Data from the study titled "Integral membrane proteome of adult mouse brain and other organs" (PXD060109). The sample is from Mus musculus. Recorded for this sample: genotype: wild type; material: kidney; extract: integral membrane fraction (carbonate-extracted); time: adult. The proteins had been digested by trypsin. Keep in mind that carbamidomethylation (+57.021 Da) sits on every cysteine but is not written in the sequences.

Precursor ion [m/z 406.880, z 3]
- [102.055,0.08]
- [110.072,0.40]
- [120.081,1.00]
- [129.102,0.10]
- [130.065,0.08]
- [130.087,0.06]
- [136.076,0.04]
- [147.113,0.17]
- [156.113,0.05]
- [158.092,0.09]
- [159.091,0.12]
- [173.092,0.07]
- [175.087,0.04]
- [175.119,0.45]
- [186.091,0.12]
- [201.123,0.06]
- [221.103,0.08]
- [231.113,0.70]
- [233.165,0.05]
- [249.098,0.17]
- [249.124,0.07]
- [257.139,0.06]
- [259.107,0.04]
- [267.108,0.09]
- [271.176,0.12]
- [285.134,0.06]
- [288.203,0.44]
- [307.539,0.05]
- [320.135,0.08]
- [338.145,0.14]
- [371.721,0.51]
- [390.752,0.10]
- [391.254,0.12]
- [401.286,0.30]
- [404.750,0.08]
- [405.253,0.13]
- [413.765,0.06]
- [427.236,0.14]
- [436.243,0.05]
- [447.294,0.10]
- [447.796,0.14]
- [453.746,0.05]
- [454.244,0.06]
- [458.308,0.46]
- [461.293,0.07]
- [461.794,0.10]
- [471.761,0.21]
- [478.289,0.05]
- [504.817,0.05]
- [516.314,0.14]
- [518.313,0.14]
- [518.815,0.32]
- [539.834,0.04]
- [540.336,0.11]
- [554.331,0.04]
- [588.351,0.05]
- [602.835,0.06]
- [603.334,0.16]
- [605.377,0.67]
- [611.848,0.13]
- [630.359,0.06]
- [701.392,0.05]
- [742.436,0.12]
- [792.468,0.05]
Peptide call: EFAEHFGLLR (prob. 99%)
PTMs: none | Chemical formula: C57H83N15O15 | Calculated monoisotopic mass: 1217.6193 Da | Share of listed intensity explained: 58% | Cleavages seen: 8 of 9 | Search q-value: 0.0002 | Protein match: Dimethylaniline monooxygenase [N-oxide-forming] 4 (Fmo4, Q8VHG0) | Species: Mus musculus | Observed mass: 1217.618 Da
Fragment assignments: 102.055 is a1, 110.072 is imm(H), 120.081 is imm(F), 158.092 is y1-NH3, 175.119 is y1, 249.098 is internal EH-H2O, 249.124 is a2, 257.139 is internal HF-CO, 259.107 is b2-H2O, 267.108 is internal EH, 271.176 is y2-NH3, 285.134 is internal HF, 288.203 is y2, 320.135 is internal AEH-H2O, 338.145 is internal AEH, 371.721 is y6++, 401.286 is y3, 427.236 is y7-H2O++, 436.243 is y7++, 458.308 is y4, 471.761 is y8++, 588.351 is y5-NH3, 605.377 is y5, 742.436 is y6